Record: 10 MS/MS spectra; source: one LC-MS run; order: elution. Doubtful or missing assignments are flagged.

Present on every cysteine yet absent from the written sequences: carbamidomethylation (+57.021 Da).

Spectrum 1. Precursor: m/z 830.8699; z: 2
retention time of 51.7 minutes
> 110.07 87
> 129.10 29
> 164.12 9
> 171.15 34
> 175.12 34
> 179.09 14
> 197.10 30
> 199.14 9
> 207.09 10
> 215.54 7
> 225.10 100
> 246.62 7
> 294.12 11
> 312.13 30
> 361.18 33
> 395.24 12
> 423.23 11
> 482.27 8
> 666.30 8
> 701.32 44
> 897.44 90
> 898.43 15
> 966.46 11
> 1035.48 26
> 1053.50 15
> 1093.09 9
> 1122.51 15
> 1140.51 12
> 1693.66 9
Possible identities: {"VVSHSSS[+79.9663]PVGGPEGER": "fairly confident", "VVSHSS[+79.9663]SPVGGPEGER": "doubtful"}
The doubt is over which residue is modified.
Monoisotopic mass: 1659.7254 Da
From protein: G protein-regulated inducer of neurite outgrowth 3 (GPRIN3, Q6ZVF9)
Taxon: Homo sapiens
Residues the ladder does not order: S3-H4, S5-S7, P8-V9, G10-E13, G14-E15
Ion assignments (first sequence): H immonium 110.07, a2 171.15, y1 175.12, int SH-CO 197.10, b2 199.14, int SH-H2O 207.09, int SH 225.10, int SHS-H2O 294.12, int SHS 312.13, y3 361.18, a4 395.24, b4 423.23, y7 701.32, y9 897.44, y10-H3PO4 966.46, y11-H3PO4 1053.50

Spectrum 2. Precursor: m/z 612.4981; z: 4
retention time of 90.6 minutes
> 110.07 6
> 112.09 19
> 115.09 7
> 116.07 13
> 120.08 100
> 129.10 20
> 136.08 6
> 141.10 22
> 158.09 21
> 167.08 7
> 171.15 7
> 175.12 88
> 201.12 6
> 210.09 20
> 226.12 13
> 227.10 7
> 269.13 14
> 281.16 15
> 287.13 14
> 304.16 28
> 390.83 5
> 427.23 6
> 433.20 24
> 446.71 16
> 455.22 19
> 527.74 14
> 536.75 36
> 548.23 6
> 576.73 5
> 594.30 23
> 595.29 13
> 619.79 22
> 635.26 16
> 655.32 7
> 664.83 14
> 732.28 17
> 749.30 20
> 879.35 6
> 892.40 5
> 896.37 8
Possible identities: {"ERERDHS[+79.9663]PT[+79.9663]PSVFNSDEER": "tentative", "ERERDHS[+79.9663]PTPS[+79.9663]VFNSDEER": "doubtful"}
The doubt is over which residue is modified.
From protein: Pre-mRNA 3'-end-processing factor FIP1 (FIP1L1, Q6UN15)
Taxon: Homo sapiens
Ion assignments (first sequence): H immonium 110.07, R-NH3 immonium 112.09, F immonium 120.08, y1-NH3 158.09, y1 175.12, b2-NH3 269.13, y2-NH3 287.13, y2 304.16, y3 433.20, b7-H3PO4++ 446.71, y4 548.23, y5 635.26, y6-NH3 732.28, y6 749.30, y7-NH3 879.35, b7-H3PO4 892.40, y7 896.37

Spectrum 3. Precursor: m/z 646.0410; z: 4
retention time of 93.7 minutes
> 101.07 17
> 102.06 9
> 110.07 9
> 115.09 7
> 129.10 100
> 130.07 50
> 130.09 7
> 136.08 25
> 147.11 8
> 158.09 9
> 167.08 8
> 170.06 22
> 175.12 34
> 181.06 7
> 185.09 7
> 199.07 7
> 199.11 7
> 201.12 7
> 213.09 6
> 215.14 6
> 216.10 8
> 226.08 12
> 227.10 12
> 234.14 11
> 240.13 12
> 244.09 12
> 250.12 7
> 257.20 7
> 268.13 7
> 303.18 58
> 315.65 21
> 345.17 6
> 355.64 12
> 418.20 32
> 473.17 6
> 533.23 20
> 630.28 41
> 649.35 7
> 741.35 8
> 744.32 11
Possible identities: {"NEKKPMKTS[+79.9663]PEMDIQNPDDGAR": "leaning", "NEKKPMKT[+79.9663]SPEMDIQNPDDGAR": "doubtful"}
The doubt is over which residue is modified.
From protein: Proliferation marker protein Ki-67 (MKI67, P46013)
Taxon: Homo sapiens
Ion assignments (first sequence): Q immonium 101.07, E immonium 102.06, y1-NH3 158.09, y1 175.12, a2 216.10, b2-H2O 226.08, b2 244.09, y3 303.18, y6++ 315.65, y4 418.20, int PEMD 473.17, y5 533.23, y6 630.28, y7 744.32

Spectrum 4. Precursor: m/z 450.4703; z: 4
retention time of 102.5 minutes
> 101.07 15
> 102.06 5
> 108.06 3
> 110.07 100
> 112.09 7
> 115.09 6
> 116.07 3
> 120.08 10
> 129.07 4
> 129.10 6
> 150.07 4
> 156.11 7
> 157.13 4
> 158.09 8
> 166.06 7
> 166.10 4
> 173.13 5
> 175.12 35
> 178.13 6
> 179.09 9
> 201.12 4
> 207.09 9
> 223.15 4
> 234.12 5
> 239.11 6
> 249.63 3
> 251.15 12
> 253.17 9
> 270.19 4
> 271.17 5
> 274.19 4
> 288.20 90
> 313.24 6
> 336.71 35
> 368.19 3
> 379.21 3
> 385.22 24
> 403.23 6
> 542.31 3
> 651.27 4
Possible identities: {"GALHTVS[+79.9663]HEDIRDIR": "tentative", "GALHT[+79.9663]VSHEDIRDIR": "tentative"}
The doubt is over which residue is modified.
From protein: Liprin-alpha-1 (PPFIA1, Q13136)
Taxon: Homo sapiens
Ion assignments (first sequence): a2 101.07, E immonium 102.06, H immonium 110.07, R-NH3 immonium 112.09, b2 129.07, y1-NH3 158.09, int TV-CO 173.13, y1 175.12, int TV 201.12, int LH-CO 223.15, int HT 239.11, int LH 251.15, y2-H2O 270.19, y2-NH3 271.17, y2 288.20, y5++ 336.71, b4 379.21, y3-H2O 385.22, y3 403.23, y4-NH3 542.31

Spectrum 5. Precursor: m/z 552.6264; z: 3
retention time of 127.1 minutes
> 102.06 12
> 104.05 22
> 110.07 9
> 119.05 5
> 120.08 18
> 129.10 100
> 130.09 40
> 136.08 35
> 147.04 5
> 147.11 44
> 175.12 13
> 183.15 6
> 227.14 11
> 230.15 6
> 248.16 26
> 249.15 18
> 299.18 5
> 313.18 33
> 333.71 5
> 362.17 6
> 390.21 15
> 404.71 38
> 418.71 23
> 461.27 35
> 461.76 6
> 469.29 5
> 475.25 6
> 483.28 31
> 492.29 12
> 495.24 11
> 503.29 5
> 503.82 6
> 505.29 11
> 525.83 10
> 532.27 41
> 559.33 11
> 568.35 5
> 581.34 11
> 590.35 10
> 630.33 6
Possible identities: {"RRTT[+79.9663]QIINITMTK": "tentative", "RRT[+79.9663]TQIINITMTK": "tentative"}
The doubt is over which residue is modified.
From protein: Nuclear mitotic apparatus protein 1 (NUMA1, Q14980)
Taxon: Homo sapiens
Ion assignments (first sequence): M immonium 104.05, y1-H2O 129.10, y1-NH3 130.09, y1 147.11, y2-H2O 230.15, y2 248.16, b4-H3PO4++ 249.15, b5-H3PO4++ 313.18, b5++ 362.17, b6++ 418.71, b7++ 475.25, b8-H3PO4++ 483.28, b8++ 532.27, b10-H3PO4++ 590.35, b10-H2O++ 630.33

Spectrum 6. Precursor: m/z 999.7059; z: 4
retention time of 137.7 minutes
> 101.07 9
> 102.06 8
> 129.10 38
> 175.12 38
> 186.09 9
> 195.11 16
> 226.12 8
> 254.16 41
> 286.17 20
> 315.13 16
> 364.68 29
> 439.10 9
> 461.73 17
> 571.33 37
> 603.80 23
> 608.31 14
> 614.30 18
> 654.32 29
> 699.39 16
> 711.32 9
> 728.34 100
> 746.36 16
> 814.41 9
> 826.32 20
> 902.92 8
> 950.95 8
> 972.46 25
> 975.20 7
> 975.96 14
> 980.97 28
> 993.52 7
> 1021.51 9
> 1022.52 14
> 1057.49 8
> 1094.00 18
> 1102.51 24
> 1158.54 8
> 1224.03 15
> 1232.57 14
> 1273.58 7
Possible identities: {"RPQYS[+79.9663]NPPVQGEVMEGADNQGAGEQGRPVRQNMYR": "fairly confident"}
Monoisotopic mass: 3994.7952 Da
From protein: Y-box-binding protein 1 (YBX1, P67809)
Taxon: Homo sapiens
Residues the ladder does not order: R1-P2, Q3-N6, P7-V13, M14-E15, G16-D18, N19-R30, Q31-Y34
Ion assignments: Q immonium 101.07, E immonium 102.06, y1 175.12, int QG 186.09, int PP 195.11, int PQ 226.12, b2 254.16, int QGE 315.13, b6-H3PO4++ 364.68, b8-H3PO4++ 461.73, b11-H3PO4++ 603.80, int PPVQGE 608.31, b5-H3PO4 614.30, y17+++ 654.32, y5 711.32, b6-H3PO4 728.34, b6 826.32, y17-NH3++ 972.46, p-H3PO4++++ 975.20, y17++ 980.97, b9-H3PO4 1021.51, y29+++ 1057.49, y20-NH3++ 1094.00, y20++ 1102.51, y21-NH3++ 1158.54, y22-NH3++ 1224.03, y22++ 1232.57, y23-NH3++ 1273.58

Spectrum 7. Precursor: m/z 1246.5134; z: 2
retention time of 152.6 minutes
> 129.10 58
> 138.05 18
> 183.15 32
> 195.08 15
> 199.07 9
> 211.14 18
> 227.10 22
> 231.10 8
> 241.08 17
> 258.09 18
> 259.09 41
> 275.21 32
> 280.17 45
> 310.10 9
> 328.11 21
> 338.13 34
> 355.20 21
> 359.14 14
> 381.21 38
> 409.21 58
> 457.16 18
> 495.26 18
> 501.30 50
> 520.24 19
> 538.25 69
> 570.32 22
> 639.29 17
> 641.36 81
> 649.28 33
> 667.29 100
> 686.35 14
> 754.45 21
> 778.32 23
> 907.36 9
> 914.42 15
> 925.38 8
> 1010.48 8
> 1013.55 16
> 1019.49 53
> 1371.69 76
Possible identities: {"EEPLS[+79.9663]EEEPCTSTAIAS[+79.9663]PEKK": "confident"}
Monoisotopic mass: 2491.0114 Da
From protein: Nucleolar protein 58 (NOP58, Q9Y2X3)
Taxon: Homo sapiens
Residues the ladder does not order: P3-S17, P18-E19
Ion assignments: y1-H2O 129.10, int PL-CO 183.15, int PL 211.14, int EP 227.10, a2 231.10, b2-H2O 241.08, int PC 258.09, b2 259.09, y2 275.21, b3-H2O 338.13, int PEK 355.20, int PCT 359.14, y4 501.30, b5-H3PO4 538.25, y5-H3PO4 570.32, y6-H3PO4 641.36, b6-H3PO4 667.29, y13-H3PO4++ 686.35, y7-H3PO4 754.45, b8-H3PO4 925.38, y10-H3PO4 1013.55, y13-H3PO4 1371.69

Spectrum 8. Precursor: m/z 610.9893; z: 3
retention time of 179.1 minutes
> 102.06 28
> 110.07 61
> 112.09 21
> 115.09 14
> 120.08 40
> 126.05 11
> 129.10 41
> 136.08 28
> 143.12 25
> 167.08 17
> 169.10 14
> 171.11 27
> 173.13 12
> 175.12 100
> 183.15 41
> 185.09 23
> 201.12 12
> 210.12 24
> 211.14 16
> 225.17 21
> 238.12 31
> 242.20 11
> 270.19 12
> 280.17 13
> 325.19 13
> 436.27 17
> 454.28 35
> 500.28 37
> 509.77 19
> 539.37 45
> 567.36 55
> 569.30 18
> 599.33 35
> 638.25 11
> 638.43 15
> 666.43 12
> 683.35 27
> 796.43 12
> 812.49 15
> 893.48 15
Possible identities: {"RIPSIVSSPLNS[+79.9663]PLDR": "confident"}
Monoisotopic mass: 1829.9401 Da
From protein: Nuclear pore complex protein Nup153 (NUP153, P49790)
Taxon: Homo sapiens
Residues the ladder does not order: R1-I2, P3-S4, S7-S12, P13-D15
Ion assignments: R-NH3 immonium 112.09, y1 175.12, a2 242.20, b2 270.19, int PLN 325.19, b4-H2O 436.27, b4 454.28, y4 500.28, a5 539.37, b5 567.36, y5-H3PO4 569.30, a6 638.43, b6 666.43, y6-H3PO4 683.35, y7-H3PO4 796.43, y8-H3PO4 893.48

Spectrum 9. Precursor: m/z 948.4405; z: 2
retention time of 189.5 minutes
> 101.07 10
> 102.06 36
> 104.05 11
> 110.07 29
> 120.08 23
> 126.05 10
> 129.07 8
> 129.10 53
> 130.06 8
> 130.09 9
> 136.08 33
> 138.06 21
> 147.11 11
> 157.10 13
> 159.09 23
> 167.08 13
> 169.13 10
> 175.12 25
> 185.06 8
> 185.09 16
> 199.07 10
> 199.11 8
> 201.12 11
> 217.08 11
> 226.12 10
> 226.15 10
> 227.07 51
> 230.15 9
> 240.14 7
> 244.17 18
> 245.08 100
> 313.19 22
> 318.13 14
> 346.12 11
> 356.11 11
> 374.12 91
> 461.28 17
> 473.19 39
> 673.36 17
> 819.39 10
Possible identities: {"[+42.0106]-SDEVFSTTLAYTKS[+79.9663]PK": "leaning"}
Ion assignments: a1 102.06, F immonium 120.08, y1-H2O 129.10, y1-NH3 130.09, Y immonium 136.08, y1 147.11, a2 217.08, y2-H2O 226.15, b2-H2O 227.07, int TK 230.15, y2 244.17, b2 245.08, y3-H3PO4 313.19, a3 346.12, b3-H2O 356.11, b3 374.12, b4 473.19

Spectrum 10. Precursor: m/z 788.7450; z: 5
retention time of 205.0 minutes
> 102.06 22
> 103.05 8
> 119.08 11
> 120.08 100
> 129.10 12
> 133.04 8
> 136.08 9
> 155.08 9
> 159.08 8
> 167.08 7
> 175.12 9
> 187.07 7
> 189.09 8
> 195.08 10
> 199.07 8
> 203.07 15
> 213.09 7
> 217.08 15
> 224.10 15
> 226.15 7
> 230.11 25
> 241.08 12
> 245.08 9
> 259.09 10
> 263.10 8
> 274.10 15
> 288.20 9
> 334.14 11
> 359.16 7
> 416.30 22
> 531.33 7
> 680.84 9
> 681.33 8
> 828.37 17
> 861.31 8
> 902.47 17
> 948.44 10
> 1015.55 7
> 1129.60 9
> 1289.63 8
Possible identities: {"TQEDEEEISTS[+79.9663]PGVSEFVSDAFDACNLNQEDLRK": "tentative", "TQEDEEEISTSPGVS[+79.9663]EFVSDAFDACNLNQEDLRK": "doubtful", "TQEDEEEIS[+79.9663]TSPGVSEFVSDAFDACNLNQEDLRK": "doubtful", "TQEDEEEIST[+79.9663]SPGVSEFVSDAFDACNLNQEDLRK": "doubtful"}
The doubt is over which residue is modified.
From protein: Synapse-associated protein 1 (SYAP1, Q96A49)
Taxon: Homo sapiens
Ion assignments (first sequence): E immonium 102.06, F immonium 120.08, y1-H2O 129.10, C(cam) immonium 133.04, int PG 155.08, int DA-CO 159.08, int DA 187.07, int ST 189.09, int SE-H2O 199.07, int SD 203.07, b2-NH3 213.09, int SE 217.08, b2 230.11, int EE-H2O 241.08, int ED 245.08, int EE 259.09, int FD 263.10, int SDA 274.10, int DAF 334.14, b3 359.16, y3 416.30, y4 531.33, y11++ 680.84, b7 861.31, y7 902.47, y16++ 948.44, y8 1015.55, y9 1129.60, y10 1289.63

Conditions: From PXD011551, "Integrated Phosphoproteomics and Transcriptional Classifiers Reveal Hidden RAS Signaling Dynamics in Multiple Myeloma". Source species: Homo sapiens. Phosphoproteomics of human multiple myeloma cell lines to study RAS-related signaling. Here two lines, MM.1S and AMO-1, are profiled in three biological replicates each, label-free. Recorded for this sample: health: multiple myeloma; strain: MM.1S; extract: phosphopeptide enrichment (Fe3+-IMAC). Enzyme used for proteolysis: trypsin. Acquisition details: instrument Q Exactive Plus, fragmentation HCD.